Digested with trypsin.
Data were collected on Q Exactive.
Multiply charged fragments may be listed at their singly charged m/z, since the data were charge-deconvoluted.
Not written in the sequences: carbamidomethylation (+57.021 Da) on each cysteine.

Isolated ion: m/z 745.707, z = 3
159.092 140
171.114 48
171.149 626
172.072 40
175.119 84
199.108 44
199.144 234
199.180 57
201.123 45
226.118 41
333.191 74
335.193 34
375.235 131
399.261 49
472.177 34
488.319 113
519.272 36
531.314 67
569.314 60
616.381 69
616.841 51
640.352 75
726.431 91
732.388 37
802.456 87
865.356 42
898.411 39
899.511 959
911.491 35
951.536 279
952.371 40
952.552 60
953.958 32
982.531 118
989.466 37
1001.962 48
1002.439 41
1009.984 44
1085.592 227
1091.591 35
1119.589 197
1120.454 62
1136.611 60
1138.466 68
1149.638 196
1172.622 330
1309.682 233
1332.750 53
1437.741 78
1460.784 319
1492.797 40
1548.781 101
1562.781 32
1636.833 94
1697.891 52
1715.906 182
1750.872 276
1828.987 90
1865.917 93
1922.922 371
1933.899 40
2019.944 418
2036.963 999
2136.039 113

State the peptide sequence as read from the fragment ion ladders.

Charge 3+ and m/z 745.707 put the neutral mass of the precursor at 2234.099 Da.

The y ions, taken from the C-terminus, build up from water plus a proton (19.018):
y1 175.119: +156.101 = R
y3 375.235: +200.116 = a gap, perhaps L/I + S, or T + V
y4 488.319: +113.084 = L/I
y5 616.381: +128.062 = Q
y6 802.456: +186.075 = W
y7 899.511: +97.055 = P
y8 1085.592: +186.081 = W
y9 1172.622: +87.030 = S
y10 1309.682: +137.060 = H
y11 1437.741: +128.059 = Q
y13 1636.833: +199.092 = a gap, perhaps A + Q
y14 1750.872: +114.039 = N
y15 1865.917: +115.045 = D
y16 1922.922: +57.005 = G
y17 2036.963: +114.041 = N
y18 2136.039: +99.076 = V
Last y -> MH+ (whole peptide): 99.07 = V

These singly charged ions give only part of the sequence: VVNGDN[gap 199.092]QHSWPWQL[gap 200.116]R. I and L are not distinguished.

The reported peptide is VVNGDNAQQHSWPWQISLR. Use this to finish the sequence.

- AQ: calculated 199.096, observed 199.092
- SL: calculated 200.116, observed 200.116
The peptide's calculated mass is 2234.098 Da.

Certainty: confident, 99%
Labelled peaks: y1+ +R = 175.119, y3+ +SL = 375.235, y4+ +I = 488.319, y5+ +Q = 616.381, y6+ +W = 802.456, y7+ +P = 899.511, y8+ +W = 1085.592, y9+ +S = 1172.622, y10+ +H = 1309.682, y11+ +Q = 1437.741, y13+ +AQ = 1636.833, y14+ +N = 1750.872, y15+ +D = 1865.917, y16+ +G = 1922.922, y17+ +N = 2036.963, y18+ +V = 2136.039, b2+ +VV = 199.144, y12-NH3+ = 1548.781, y17-NH3+ = 2019.944, y17-H2O++ = 1009.984, a2+ = 171.149, int(NG) = 172.072, int(IS) = 201.123, W immonium = 159.092